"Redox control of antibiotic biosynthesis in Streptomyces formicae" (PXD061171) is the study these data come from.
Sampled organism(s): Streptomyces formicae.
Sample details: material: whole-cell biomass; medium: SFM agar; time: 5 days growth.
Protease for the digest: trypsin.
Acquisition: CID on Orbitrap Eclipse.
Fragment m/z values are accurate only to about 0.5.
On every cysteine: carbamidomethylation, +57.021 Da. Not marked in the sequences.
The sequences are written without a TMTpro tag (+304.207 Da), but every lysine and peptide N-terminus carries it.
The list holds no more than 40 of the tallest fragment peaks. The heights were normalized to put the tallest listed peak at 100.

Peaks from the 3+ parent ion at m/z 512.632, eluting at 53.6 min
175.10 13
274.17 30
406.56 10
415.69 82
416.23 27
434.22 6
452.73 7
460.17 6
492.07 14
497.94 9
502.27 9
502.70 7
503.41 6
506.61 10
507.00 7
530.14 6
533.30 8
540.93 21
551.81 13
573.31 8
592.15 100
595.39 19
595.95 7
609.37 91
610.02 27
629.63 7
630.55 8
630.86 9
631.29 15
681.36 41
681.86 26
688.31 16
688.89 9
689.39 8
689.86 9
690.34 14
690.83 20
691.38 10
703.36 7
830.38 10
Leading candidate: RSAITAVVSGDR - 0.99
Matched intensity: 21% | Bonds covered: 6 of 11 | Neutral mass: 1534.874 Da
Peak identities:
175.10 13 y1
274.17 30 none
406.56 10 none
415.69 82 none
416.23 27 y4-H2O
434.22 6 y4
452.73 7 b6(2+)
460.17 6 none
492.07 14 none
497.94 9 none
502.27 9 b7(2+)
502.70 7 none
503.41 6 none
506.61 10 precursor-H2O(3+)
507.00 7 none
530.14 6 none
533.30 8 y5
540.93 21 none
551.81 13 b8(2+)
573.31 8 none
592.15 100 none
595.39 19 b9(2+)
595.95 7 none
609.37 91 none
610.02 27 none
629.63 7 none
630.55 8 none
630.86 9 none
631.29 15 none
681.36 41 b11(2+)
681.86 26 none
688.31 16 none
688.89 9 none
689.39 8 none
689.86 9 none
690.34 14 none
690.83 20 none
691.38 10 none
703.36 7 y7
830.38 10 none